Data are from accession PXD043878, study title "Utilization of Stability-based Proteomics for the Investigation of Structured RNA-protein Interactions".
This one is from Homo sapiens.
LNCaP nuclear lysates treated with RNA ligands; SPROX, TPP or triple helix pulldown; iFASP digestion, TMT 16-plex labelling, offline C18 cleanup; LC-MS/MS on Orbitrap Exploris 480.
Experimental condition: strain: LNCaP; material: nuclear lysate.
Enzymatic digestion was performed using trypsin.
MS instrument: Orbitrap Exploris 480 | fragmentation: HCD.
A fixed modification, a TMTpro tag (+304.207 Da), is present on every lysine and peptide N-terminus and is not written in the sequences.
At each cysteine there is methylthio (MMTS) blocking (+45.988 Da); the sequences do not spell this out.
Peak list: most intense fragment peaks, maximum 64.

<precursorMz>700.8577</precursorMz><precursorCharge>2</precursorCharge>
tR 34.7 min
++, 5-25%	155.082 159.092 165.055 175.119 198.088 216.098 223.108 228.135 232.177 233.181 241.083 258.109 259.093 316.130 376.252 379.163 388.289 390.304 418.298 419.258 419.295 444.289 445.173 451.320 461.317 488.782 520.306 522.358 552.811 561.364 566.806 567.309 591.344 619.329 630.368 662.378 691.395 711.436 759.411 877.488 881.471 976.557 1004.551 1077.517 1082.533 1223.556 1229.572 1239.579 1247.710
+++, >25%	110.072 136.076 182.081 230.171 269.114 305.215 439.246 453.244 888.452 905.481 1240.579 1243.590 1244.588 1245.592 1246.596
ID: RWEEVQSY, almost certain, 98%
Molecular formula: C57[13C]7H94N14[15N]2O19
Precursor error: -3.4 ppm
Explained intensity: 38%
Bond coverage: 5 of 7
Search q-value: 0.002
Protein: Kinectin (KTN1, Q86UP2)
Protein's organism: Homo sapiens
Cleavage: one end was not made by the enzyme
Fragment annotation:
Imm-Y	136.076
y1	182.081
cleaved tag	305.215
b4	905.481
b4 2+	453.244
b4-NH3	888.452
y2	269.114
b3-NH3	759.411
a4	877.488
int(WEE)	445.173
b6 2+ M+1	567.309
y3-H2O	379.163
b2-NH3	630.368
b1	461.317
b5	1004.551
a5	976.557
Imm-W	159.092
b6 2+	566.806